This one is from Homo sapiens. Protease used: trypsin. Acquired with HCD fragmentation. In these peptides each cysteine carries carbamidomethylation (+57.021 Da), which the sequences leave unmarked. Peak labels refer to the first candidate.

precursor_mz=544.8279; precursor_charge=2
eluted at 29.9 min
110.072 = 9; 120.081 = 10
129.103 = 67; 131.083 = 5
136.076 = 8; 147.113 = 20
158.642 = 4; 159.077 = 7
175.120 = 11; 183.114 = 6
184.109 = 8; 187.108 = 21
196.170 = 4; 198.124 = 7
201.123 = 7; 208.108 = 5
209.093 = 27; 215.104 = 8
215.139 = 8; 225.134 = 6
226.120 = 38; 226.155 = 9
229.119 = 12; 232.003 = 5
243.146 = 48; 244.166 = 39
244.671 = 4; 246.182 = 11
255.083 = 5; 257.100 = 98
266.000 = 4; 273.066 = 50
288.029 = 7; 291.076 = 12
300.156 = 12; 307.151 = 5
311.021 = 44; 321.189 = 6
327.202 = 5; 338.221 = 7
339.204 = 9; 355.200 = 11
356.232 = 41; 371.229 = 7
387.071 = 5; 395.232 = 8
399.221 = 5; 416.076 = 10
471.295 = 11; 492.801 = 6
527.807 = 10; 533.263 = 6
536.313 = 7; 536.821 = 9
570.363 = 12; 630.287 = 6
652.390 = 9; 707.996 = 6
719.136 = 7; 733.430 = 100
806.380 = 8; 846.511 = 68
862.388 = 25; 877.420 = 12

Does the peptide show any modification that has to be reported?
No, nothing to report.

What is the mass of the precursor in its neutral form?
With 1.00728 as the proton mass, (m/z − 1.00728) × 2 = 1087.641 Da.

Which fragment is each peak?
y1 +K (147.11) | y2 +P (244.17) | y4 +VQ (471.30) | y5 +V (570.36) | y6 +Y (733.43) | y7 +I (846.51) | b2 +NK (243.15) | b3 +I (356.23) | y1-H2O (129.10) | y2-H2O (226.16) | y3-NH3 (355.20) | b2-H2O (225.13) | b2-NH3 (226.12) | b3-H2O (338.22) | b3-NH3 (339.20) | prec-NH3^2+ (536.31) | internal VVQ (327.20) | immonium Y (136.08)

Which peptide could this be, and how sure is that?
NKIYVVQPK
Posterior probability: 99%

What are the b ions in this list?
b2 and b3.